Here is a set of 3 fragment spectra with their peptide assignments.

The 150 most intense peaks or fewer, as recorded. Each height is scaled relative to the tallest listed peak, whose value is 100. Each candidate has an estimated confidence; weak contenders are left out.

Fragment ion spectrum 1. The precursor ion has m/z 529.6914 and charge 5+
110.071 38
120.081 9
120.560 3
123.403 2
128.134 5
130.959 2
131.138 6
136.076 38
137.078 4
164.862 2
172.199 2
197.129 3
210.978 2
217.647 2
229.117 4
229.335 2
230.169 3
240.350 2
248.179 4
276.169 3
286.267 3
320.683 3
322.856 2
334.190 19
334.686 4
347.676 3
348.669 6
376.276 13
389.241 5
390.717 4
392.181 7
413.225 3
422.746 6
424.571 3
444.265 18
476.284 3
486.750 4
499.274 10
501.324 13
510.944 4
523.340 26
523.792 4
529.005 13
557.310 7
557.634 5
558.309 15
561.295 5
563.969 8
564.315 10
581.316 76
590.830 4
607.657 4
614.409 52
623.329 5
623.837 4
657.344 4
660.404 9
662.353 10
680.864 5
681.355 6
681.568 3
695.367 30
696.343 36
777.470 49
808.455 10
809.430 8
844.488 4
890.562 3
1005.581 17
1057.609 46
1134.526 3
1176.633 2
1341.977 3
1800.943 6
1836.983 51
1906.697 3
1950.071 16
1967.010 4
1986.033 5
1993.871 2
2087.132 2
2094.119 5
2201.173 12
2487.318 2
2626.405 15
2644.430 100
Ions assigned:
376.28  y1 +K[+229.1629]
523.34  y2 +F
660.40  y3 +H
844.49  y5 +PS
422.75  y5++
563.97  y10+++
1836.98  y11 +F
1950.07  y12 +L
2087.13  y13 +H
2201.17  y14 +N
444.27  b2 +[+229.1629]-VD
558.31  b3 +N
695.37  b4 +H
808.46  b5 +L
476.28  b8+++ +FNK[+229.1629]
557.31  b10+++ +EN
1800.94  b11 +M
662.35  b13+++ +PS
1967.01  b13-H2O
2644.43  parent
110.07  immonium H
120.08  immonium F
230.17  tag ion
128.13  reporter ion
131.14  reporter ion
Match: [+229.1629]-VDNHLFNK[+229.1629]ENMPSHFK[+229.1629]
P(correct): 0.99
Monoisotopic mass: 2643.4200 Da | Precursor error: +0.2 ppm | Bond coverage: 11 of 15 | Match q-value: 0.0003 | Observed mass: 2643.421 Da

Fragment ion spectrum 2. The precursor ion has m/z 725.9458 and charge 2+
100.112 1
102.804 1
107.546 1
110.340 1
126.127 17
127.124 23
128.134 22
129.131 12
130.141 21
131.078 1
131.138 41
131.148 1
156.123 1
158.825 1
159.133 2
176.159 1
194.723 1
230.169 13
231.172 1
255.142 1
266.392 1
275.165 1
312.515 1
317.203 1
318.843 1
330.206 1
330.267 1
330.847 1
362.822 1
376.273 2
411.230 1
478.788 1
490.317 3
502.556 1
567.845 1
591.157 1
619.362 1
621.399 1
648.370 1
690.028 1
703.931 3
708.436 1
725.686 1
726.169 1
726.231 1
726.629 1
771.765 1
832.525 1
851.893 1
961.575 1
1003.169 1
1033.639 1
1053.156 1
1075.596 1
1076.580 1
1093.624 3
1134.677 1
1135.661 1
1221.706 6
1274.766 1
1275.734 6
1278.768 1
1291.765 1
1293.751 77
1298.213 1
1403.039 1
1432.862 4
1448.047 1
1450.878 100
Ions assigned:
376.27  y1 +K[+229.1629]
490.32  y2 +N
619.36  y3 +E
1033.64  y5 +GK[+229.1629]
1134.68  y6 +T
567.85  y6++
317.20  b1 +[+229.1629]-S
832.53  b4 +TGK[+229.1629]
961.58  b5 +E
1075.60  b6 +N
1450.88  parent
230.17  tag ion
126.13  reporter ion
127.12  reporter ion
128.13  reporter ion
129.13  reporter ion
130.14  reporter ion
131.14  reporter ion
131.15  reporter ion
231.17  tag ion 13C
Match: [+229.1629]-STGK[+229.1629]ENK[+229.1629]
P(correct): 0.90
Monoisotopic mass: 1449.8760 Da | Precursor error: +0.7 ppm | Bond coverage: 5 of 6 | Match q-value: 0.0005 | Observed mass: 1449.877 Da

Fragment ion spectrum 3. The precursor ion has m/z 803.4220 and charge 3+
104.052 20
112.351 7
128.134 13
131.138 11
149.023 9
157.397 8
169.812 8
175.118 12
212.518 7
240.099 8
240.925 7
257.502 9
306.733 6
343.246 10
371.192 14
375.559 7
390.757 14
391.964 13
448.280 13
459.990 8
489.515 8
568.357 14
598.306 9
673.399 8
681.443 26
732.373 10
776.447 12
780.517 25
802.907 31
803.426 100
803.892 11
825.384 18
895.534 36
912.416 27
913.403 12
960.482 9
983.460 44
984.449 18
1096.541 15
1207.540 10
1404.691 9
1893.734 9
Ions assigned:
175.12  y1 +R
825.38  y7
912.42  y8 +S
983.46  y9 +A
1096.54  y10 +I
343.25  b1 +[+229.1629]-L
568.36  b3 +PQ
681.44  b4 +L
780.52  b5 +V
895.53  b6 +D
104.05  immonium M
128.13  reporter ion
131.14  reporter ion
Match: [+229.1629]-LPQLVDMSAQIASGMAYVER
P(correct): 0.90
Monoisotopic mass: 2407.2442 Da | Precursor error: -0.0 ppm | Bond coverage: 10 of 19 | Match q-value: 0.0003 | Observed mass: 2407.244 Da

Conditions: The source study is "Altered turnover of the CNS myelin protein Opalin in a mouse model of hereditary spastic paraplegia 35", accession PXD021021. The sample analysed here came from Mus musculus. Protease: trypsin. The peptides were measured on LTQ Orbitrap Velos. These are deconvoluted peaks, so an ion of higher charge, the precursor included, can appear at its 1+ m/z.